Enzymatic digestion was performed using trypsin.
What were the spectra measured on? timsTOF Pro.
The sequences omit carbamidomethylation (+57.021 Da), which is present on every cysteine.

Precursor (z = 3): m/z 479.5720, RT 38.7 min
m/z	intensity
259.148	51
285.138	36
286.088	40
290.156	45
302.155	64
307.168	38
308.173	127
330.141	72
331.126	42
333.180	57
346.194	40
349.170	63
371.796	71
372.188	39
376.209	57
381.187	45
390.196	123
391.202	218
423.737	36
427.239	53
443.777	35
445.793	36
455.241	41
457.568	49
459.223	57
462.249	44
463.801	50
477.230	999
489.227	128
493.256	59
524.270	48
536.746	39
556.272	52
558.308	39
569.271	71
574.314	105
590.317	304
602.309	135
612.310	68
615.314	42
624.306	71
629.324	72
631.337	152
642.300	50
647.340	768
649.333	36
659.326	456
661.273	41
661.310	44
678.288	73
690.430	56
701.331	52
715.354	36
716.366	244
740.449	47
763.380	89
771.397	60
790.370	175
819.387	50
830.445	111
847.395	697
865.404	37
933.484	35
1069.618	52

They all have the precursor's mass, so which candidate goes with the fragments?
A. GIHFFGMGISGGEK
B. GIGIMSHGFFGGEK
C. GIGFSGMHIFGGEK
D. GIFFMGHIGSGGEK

Choice A, GIHFFGMGISGGEK.

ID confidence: 99%
Ion assignments:
y3	333.180
y4	390.196
y5	477.230
y6	590.317
y7	647.340
b3	308.173
b4	455.241
b5	602.309
b6	659.326
b7	790.370
b8	847.395
y4-18	372.188
y5-18	459.223
y7-18	629.324
y11-18(2+)	556.272
b3-18	290.156
a5	574.314
a6	631.337
internal MGI	302.155
internal SGGE	331.126
internal HFFG	489.227